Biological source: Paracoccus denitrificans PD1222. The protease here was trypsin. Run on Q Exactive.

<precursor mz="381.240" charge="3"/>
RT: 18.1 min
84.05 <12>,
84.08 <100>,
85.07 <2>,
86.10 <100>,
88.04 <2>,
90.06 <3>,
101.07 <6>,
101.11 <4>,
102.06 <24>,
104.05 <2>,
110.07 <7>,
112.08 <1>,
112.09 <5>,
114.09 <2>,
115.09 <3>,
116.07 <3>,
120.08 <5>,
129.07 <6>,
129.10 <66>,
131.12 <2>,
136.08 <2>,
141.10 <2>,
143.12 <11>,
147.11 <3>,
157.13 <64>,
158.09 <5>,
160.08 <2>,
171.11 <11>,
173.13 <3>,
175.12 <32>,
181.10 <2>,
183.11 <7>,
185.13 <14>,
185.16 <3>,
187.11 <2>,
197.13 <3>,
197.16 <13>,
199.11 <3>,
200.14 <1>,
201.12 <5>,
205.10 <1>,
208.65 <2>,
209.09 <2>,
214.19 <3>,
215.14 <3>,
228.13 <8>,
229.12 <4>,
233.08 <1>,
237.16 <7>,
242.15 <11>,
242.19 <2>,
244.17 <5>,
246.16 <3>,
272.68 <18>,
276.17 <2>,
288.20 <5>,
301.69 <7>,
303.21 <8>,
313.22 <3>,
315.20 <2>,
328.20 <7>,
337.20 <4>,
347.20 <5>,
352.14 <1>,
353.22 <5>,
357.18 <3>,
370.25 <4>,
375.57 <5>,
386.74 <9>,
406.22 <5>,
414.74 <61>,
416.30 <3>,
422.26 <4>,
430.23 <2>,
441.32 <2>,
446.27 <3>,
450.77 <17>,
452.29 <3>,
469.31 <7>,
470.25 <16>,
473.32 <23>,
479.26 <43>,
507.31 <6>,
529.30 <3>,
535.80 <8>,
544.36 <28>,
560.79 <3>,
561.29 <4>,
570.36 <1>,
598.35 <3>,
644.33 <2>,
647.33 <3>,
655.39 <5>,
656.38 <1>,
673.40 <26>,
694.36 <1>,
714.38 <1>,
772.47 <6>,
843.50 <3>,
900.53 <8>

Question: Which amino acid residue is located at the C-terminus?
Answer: Arginine, i.e. R.

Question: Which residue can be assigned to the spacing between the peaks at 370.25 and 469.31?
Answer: The gap amounts to 99.06; the matching residue is valine (V) at residue mass 99.07.

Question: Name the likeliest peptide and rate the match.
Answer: KIGAVEAGLKR - very high, 99%

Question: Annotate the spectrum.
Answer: 84.08 (immonium K-NH3) | 86.10 (immonium L/I) | 175.12 (y1+) | 544.36 (y5+) | 673.40 (y6+) | 102.06 (immonium E) | 473.32 (y4+) | 272.68 (y5++) | 450.77 (y9++) | 84.05 (immonium E-H2O) | 242.15 (IGA internal) | 386.74 (y7++) | 303.21 (y2+) | 900.53 (y9+) | 228.13 (GAV internal) | 237.16 (y4++) | 328.20 (y6-H2O++) | 469.31 (b5+) | 772.47 (y7+) | 507.31 (y10++) | 375.57 (prec-NH3+++) | 655.39 (y6-H2O+) | 158.09 (y1-NH3+) | 353.22 (b4-NH3+) | 112.09 (immonium R-NH3) | 101.11 (a1+) | 370.25 (b4+) | 337.20 (y6++) | 422.26 (y8++) | 452.29 (b5-NH3+) | 357.18 (GAVE internal) | 598.35 (b6+) | 416.30 (y3+) | 214.19 (a2+) | 843.50 (y8+) | 141.10 (b3-H2O++) | 208.65 (y3++) | 441.32 (a5+) | 242.19 (b2+) | 200.14 (y3-NH3++) | 570.36 (a6+)

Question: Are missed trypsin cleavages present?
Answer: It contains 2, located after K1 and K10.

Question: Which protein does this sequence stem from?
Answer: Nicotinate-nucleotide--dimethylbenzimidazole phosphoribosyltransferase (cobT, A1B2C3), residues 185 to 195.